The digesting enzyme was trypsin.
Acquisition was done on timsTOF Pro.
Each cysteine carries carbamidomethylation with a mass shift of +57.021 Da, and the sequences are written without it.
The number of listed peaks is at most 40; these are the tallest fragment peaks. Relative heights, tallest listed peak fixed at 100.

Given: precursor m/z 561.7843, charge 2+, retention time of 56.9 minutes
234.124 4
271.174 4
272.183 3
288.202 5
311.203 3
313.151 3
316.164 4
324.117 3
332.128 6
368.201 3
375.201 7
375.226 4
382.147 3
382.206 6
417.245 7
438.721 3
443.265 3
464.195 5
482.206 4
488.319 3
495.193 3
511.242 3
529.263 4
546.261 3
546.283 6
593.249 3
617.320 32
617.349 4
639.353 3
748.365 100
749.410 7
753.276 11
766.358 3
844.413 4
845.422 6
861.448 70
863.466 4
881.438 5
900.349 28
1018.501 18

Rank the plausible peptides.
{"NFIMAEELR": 0.99}

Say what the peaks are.
y6 (748.37); y7 (861.45); y5 (617.32); y3 (417.25); b3 (375.20); y4 (546.28); int(MAE) (332.13); y2 (288.20); a2 (234.12); y4-17 (529.26); y7-17 (844.41); y2-17 (271.17)

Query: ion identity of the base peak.
m/z 748.365, ion y6, the last 6 residues (MAEELR), charge 1+.

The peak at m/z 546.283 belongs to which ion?
The peak at m/z 546.283 is assigned to y4, which represents the last 4 residues (EELR), charge 1+.